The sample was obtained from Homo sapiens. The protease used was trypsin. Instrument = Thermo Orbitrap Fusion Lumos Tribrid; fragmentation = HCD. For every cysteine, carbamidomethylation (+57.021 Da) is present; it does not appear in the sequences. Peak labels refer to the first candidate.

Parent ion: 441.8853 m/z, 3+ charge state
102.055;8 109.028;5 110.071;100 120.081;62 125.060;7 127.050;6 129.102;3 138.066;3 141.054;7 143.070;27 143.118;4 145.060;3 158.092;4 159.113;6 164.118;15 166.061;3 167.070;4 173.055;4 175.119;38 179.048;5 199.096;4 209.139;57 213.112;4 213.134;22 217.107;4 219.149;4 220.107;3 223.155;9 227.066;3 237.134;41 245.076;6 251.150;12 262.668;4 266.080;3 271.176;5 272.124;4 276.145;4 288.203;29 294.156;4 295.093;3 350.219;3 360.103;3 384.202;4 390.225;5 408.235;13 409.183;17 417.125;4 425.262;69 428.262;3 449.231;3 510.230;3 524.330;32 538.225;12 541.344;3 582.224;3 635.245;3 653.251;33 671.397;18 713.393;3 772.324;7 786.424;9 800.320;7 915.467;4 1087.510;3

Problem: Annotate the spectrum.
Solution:
mz,ion
102.055,imm. E
110.071,imm. H
120.081,imm. F
145.060,GD-CO internal
158.092,y1-NH3
173.055,GD internal
175.119,y1
209.139,a2
213.134,y3 2+
223.155,HL-CO internal
227.066,DE-H2O internal
237.134,b2
245.076,DE internal
251.150,HL internal
262.668,y4 2+
271.176,y2-NH3
272.124,VGD internal
276.145,b3-H2O
288.203,y2
294.156,b3
350.219,VHL internal
360.103,DED internal
384.202,FVH internal
408.235,y3-NH3
409.183,b4
417.125,GDED internal
425.262,y3
449.231,y7-H2O 2+
510.230,a5
524.330,y4
538.225,b5
635.245,b6-H2O
653.251,b6
671.397,y5
772.324,a7
786.424,y6
800.320,b7
915.467,y7
1087.510,y9

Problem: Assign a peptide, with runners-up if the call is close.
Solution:
1. HVGDEDFVHLR, probability 99%

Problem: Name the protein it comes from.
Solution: Cystatin-B (CSTB, P04080), residues 58 to 68.